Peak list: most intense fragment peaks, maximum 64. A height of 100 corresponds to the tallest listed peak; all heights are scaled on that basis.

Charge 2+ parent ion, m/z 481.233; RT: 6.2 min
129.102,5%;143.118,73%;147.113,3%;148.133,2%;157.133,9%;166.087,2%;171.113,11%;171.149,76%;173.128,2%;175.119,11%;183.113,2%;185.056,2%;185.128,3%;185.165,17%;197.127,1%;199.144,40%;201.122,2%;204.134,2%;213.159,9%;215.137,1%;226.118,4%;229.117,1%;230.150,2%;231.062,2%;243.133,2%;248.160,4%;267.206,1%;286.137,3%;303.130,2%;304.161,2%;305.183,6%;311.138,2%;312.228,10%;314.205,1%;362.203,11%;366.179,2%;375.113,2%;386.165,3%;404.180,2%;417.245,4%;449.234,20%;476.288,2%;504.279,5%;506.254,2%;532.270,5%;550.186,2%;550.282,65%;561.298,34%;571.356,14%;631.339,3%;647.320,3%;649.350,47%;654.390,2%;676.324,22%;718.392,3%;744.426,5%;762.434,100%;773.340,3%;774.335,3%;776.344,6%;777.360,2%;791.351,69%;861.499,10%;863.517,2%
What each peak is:
| m/z | ion |
|---|---|
| 143.118 | a2 |
| 171.113 | b2 |
| 175.119 | y1 |
| 286.137 | b3 |
| 304.161 | y2 |
| 375.113 | internal-DDGS |
| 417.245 | y3 |
| 504.279 | y4 |
| 561.298 | y5 |
| 676.324 | y6 |
| 773.340 | y7-H2O |
| 791.351 | y7 |
Sequence: GIDDGSLER
Probability: 99%
Elemental formula: C38H64N12O17
Calculated mass: 960.4512 Da
Matched intensity: 31%
Cleavages seen: 7 of 8
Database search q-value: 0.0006
Neutral mass: 960.451 Da

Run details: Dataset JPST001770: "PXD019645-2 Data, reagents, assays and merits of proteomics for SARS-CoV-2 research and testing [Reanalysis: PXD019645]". Cell line proteomes, deep-scale with peptide fractionation; LC-MS/MS on an Orbitrap Fusion Lumos; reanalysed with MaxQuant. Protease: trypsin. Recorded on Orbitrap Fusion Lumos.